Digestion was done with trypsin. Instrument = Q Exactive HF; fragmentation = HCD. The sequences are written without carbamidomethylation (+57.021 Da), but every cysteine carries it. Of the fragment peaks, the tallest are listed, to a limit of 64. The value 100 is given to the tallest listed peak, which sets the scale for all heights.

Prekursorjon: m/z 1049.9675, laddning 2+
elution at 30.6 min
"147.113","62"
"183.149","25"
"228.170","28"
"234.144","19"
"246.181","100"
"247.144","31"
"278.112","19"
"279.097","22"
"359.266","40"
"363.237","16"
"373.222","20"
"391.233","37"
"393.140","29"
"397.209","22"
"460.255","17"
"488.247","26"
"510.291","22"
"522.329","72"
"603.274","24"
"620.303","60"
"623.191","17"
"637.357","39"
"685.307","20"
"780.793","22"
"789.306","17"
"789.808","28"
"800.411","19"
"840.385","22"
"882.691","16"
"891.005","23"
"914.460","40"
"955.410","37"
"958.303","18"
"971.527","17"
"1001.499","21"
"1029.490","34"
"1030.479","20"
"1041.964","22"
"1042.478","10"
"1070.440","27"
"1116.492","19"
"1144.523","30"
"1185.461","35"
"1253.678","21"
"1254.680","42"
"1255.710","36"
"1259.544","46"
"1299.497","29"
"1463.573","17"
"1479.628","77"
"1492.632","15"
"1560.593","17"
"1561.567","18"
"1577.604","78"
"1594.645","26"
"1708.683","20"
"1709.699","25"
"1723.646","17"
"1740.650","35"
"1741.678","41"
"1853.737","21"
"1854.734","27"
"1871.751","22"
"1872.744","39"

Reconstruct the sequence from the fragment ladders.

In neutral form, the 2+ precursor at m/z 1049.9675 has a mass of 2097.920 Da.

y ions, from the C-terminus, starting at water plus a proton (19.018):
y1 147.113: +128.095 = K
y2 246.181: +99.068 = V
y3 359.266: +113.085 = L/I
y4 522.329: +163.063 = Y
y5 637.357: +115.028 = D
y6 800.411: +163.054 = Y
y7 914.460: +114.049 = N
y8 1029.490: +115.030 = D
y9 1144.523: +115.033 = D
y10 1259.544: +115.021 = D
y12 1479.628: +220.084 = a gap (could be G + Y, in either order)
y13 1594.645: +115.017 = D
y14 1708.683: +114.038 = N
y15 1871.751: +163.068 = Y
What remains between the final y ion and the whole peptide (MH+)? 227.18 = a gap (could be K + V, in either order)

b-ion series, N-terminus onward, starting at 1.007 (a proton):
b2 228.170: +227.163 = a gap (could be K + V, in either order)
b3 391.233: +163.063 = Y
b5 620.303: +229.070 = a gap (could be D + N, in either order)
b7 840.385: +220.082 = a gap (could be G + Y, in either order)
b8 955.410: +115.025 = D
b9 1070.440: +115.030 = D
b10 1185.461: +115.021 = D
b11 1299.497: +114.036 = N
b13 1577.604: +278.107 = a gap (could be D + Y, or F + M, in either order)
b14 1740.650: +163.046 = Y
b15 1853.737: +113.087 = L/I
Last b ion to whole peptide (MH+, less water): 227.18 = a gap (could be K + V, in either order)

Putting the steps together: [227.163 Da]YND[220.082 Da]DDDNYDYLVK. This is not a full sequence. L is written for L/I.

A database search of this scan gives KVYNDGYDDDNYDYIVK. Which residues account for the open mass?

- KV: calculated 227.163, observed 227.163
- GY: calculated 220.085, observed 220.082
Calculated mass 2097.917 Da; observed 2097.920 Da.

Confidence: secure, 99%
Fragment annotation: 147.113 = y1 | 246.181 = y2 | 359.266 = y3 | 522.329 = y4 | 637.357 = y5 | 800.411 = y6 | 914.460 = y7 | 1029.490 = y8 | 1144.523 = y9 | 1259.544 = y10 | 1479.628 = y12 | 1594.645 = y13 | 1708.683 = y14 | 1871.751 = y15 | 228.170 = b2 | 391.233 = b3 | 620.303 = b5 | 840.385 = b7 | 955.410 = b8 | 1070.440 = b9 | 1185.461 = b10 | 1299.497 = b11 | 1577.604 = b13 | 789.306 = b13^2 | 1740.650 = b14 | 1853.737 = b15 | 1854.734 = y15-NH3 | 373.222 = b3-H2O | 488.247 = b4-NH3 | 603.274 = b5-NH3 | 1560.593 = b13-NH3 | 780.793 = b13-NH3^2 | 1723.646 = b14-NH3 | 363.237 = a3 | 278.112 = int YN | 279.097 = int YD | 393.140 = int YND | 789.808 = b13^2 iso1 | 1709.699 = y14 iso1 | 1872.744 = y15 iso1